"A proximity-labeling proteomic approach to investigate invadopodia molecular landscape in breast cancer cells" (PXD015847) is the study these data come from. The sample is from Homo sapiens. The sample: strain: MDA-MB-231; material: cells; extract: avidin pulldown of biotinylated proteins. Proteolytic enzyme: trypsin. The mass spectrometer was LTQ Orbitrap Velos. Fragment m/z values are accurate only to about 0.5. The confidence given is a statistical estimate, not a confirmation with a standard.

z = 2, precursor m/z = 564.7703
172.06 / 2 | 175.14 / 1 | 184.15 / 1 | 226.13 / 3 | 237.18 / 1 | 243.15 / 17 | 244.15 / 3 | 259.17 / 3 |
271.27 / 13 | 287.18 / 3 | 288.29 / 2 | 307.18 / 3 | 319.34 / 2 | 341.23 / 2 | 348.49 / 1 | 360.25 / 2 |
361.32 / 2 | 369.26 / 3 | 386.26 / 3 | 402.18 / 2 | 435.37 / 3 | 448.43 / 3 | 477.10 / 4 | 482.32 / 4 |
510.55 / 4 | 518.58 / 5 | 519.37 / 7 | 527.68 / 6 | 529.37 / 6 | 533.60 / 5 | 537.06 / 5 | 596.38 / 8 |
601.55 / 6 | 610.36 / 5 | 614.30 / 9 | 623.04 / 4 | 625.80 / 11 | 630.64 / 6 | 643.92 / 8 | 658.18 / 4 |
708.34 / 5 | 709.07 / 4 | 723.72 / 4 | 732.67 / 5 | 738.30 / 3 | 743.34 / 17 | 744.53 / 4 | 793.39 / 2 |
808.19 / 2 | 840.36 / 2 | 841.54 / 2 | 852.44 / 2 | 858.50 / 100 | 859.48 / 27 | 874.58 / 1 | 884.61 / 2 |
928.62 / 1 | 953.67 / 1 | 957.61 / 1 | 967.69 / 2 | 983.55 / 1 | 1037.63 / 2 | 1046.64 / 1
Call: [Carbamidomethyl]-NVDFNYATK
Match probability: 80%
What each peak is: y7 at 858.50, y7+i at 859.48, a2 at 243.15, y6 at 743.34, b2 at 271.27, y5 at 596.38, y6+i at 744.53, y4 at 482.32, b3 at 386.26, b3-NH3 at 369.26, b1 at 172.06